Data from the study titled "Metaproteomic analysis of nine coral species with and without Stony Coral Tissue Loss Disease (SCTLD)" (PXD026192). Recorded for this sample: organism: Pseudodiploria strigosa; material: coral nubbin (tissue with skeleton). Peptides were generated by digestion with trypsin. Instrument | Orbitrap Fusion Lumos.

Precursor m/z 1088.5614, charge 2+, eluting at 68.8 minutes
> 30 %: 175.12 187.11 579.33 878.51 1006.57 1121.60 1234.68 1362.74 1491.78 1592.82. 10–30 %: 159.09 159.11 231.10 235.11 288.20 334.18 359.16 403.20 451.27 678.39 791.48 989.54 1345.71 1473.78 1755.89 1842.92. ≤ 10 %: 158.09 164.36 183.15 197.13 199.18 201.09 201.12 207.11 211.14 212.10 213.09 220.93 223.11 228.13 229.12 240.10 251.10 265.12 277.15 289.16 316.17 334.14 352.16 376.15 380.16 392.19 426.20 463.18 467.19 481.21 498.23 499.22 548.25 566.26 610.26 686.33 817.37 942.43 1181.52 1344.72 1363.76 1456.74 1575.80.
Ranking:
* SVFSYTEQLDQSLVQYLR - 90%
PTMs: none
Molecular formula: C98H150N24O32
Bonds covered: 16 of 17
Peptide ends: one end was not made by the enzyme
Peak assignments: 1121.60: y9, 1234.68: y10, 1006.57: y8, 1592.82: y13, 1491.78: y12, 1362.74: y11, 579.33: y4, 878.51: y7, 175.12: y1, 187.11: b2, 678.39: y5, 159.11: a2, 1345.71: y11-17, 1755.89: y14, 451.27: y3, 791.48: y6, 1842.92: y15, 403.20: b4-18, 288.20: y2, 989.54: y8-17, 235.11: FS internal, 1473.78: y12-18, 334.18: b3, 359.16: TEQ internal, 231.10: TE internal, 201.12: SL internal, 1575.80: y13-17, 223.11: SY-28 internal, 1344.72: y11-18, 265.12: YT internal, 251.10: SY internal, 229.12: LD internal, 566.26: b5-18, 499.22: FSYT internal, 207.11: FS-28 internal, 942.43: b8, 228.13: VQ internal, 316.17: b3-18, 277.15: YL internal, 158.09: y1-17, 213.09: TE-18 internal